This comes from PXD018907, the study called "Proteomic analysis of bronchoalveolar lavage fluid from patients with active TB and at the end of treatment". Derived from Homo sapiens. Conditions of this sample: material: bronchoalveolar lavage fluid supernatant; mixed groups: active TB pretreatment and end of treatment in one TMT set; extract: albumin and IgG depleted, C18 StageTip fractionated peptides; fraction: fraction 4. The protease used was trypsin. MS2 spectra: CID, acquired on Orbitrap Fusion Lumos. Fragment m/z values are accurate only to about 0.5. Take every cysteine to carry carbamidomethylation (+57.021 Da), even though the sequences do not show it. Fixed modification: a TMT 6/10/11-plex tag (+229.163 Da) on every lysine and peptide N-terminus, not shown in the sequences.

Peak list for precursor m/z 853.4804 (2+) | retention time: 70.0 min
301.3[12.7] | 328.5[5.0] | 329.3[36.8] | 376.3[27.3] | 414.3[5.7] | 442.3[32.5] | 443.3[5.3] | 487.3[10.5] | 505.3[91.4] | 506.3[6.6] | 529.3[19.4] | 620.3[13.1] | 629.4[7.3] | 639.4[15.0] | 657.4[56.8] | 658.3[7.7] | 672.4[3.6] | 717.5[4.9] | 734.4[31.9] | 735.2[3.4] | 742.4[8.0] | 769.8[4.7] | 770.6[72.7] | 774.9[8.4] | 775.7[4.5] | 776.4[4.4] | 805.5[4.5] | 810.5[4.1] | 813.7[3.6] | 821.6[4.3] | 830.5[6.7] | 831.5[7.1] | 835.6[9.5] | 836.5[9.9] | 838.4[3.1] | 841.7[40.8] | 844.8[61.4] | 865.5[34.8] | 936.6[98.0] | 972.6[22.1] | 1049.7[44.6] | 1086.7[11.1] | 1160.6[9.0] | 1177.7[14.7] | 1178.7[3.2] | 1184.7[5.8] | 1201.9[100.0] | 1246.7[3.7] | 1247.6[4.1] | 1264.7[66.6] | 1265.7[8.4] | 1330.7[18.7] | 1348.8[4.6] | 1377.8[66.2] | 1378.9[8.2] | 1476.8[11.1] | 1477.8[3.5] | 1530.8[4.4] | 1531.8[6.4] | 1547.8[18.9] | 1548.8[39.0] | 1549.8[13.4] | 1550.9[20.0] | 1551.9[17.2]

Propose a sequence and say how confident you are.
{"VISQIAMNDEK": 0.99}

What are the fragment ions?
* 301.3 = a(1)
* 329.3 = b(1)
* 376.3 = y(1)
* 414.3 = a(2)
* 442.3 = b(2)
* 443.3 = b(2) isotope
* 487.3 = y(2)-H2O
* 505.3 = y(2)
* 506.3 = y(2) isotope
* 529.3 = b(3)
* 620.3 = y(3)
* 629.4 = a(4)
* 639.4 = b(4)-H2O
* 657.4 = b(4)
* 658.3 = b(4) isotope
* 717.5 = y(4)-NH3
* 734.4 = y(4)
* 770.6 = b(5)
* 841.7 = b(6)
* 844.8 = p-H2O^2+
* 865.5 = y(5)
* 936.6 = y(6)
* 972.6 = b(7)
* 1049.7 = y(7)
* 1086.7 = b(8)
* 1160.6 = y(8)-NH3
* 1177.7 = y(8)
* 1178.7 = y(8) isotope
* 1184.7 = b(9)-NH3
* 1246.7 = y(9)-H2O
* 1264.7 = y(9)
* 1265.7 = y(9) isotope
* 1330.7 = b(10)
* 1377.8 = y(10)
* 1378.9 = y(10) isotope

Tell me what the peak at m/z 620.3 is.
m/z 620.3 is due to y(3), that is, the last 3 residues (DEK), charge 1+.